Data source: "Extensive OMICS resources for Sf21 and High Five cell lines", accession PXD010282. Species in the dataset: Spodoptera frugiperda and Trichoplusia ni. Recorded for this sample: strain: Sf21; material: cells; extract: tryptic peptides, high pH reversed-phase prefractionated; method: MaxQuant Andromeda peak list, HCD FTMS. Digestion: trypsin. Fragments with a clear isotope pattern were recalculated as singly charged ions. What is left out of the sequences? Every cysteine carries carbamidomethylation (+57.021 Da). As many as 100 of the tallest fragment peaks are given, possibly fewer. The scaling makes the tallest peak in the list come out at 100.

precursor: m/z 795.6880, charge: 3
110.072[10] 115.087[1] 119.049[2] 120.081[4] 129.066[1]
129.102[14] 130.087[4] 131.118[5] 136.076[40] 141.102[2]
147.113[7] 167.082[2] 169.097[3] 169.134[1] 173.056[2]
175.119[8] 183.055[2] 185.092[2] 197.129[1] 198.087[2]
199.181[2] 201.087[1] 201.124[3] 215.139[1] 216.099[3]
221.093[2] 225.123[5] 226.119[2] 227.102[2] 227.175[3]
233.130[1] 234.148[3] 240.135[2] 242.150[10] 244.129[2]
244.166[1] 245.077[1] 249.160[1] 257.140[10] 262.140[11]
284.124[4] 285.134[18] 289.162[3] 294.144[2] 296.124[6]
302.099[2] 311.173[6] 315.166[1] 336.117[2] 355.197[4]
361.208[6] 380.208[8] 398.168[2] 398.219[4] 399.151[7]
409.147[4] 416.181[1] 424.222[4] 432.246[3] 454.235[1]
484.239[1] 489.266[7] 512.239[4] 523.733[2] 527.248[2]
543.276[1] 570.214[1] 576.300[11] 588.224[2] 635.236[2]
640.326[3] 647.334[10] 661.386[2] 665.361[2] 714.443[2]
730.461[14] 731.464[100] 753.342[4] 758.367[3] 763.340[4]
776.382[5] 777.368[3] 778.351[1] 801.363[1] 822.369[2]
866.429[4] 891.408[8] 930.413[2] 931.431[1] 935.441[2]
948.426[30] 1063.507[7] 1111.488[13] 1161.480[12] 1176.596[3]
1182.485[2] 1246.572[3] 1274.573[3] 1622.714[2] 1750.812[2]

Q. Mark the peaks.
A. 147.113 [y1+], 262.140 [y2+], 361.208 [y3+], 432.246 [y4+], 489.266 [y5+], 576.300 [y6+], 647.334 [y7+], 776.382 [y8+], 891.408 [y9+], 948.426 [y10+], 1111.488 [y11+], 1622.714 [y16+], 1750.812 [y17+], 242.150 [b2+], 409.147 [b3+], 635.236 [b5+], 763.340 [b6+], 931.431 [b8+], 523.733 [b9++], 1161.480 [b10+], 1274.573 [b11+], 129.102 [y1-H2O+], 130.087 [y1-NH3+], 244.129 [y2-H2O+], 315.166 [y7-H2O++], 758.367 [y8-H2O+], 930.413 [y10-H2O+], 225.123 [b2-NH3+], 311.173 [b3-H3PO4+], 665.361 [b6-H3PO4+], 1063.507 [b10-H3PO4+], 1176.596 [b11-H3PO4+], 1246.572 [a11+], 129.066 [int(GA)], 141.102 [int(PA-CO)], 169.097 [int(PA)], 173.056 [int(GD)], 198.087 [int(ASG-H2O)], 201.087 [int(EA)], 216.099 [int(ASG)], 221.093 [int(YG)], 227.102 [int(PE)], 245.077 [int(DE)], 284.124 [int(PAD)], 302.099 [int(ADD)], 336.117 [int(YGD)], 355.197 [int(PEK)], 399.151 [int(PADD)], 512.239 [int(PADDL)], 136.076 [imm. Y]

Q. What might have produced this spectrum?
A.
* IQS[+79.9663]PEKPADDLYGDEASGAVDK 99%

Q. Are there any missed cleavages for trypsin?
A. No.

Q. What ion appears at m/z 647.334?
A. That peak, m/z 647.334, is y7+: the last 7 residues (ASGAVDK), charge 1+.

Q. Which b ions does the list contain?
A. b2, b3, b5, b6, b8, b9, b10 and b11.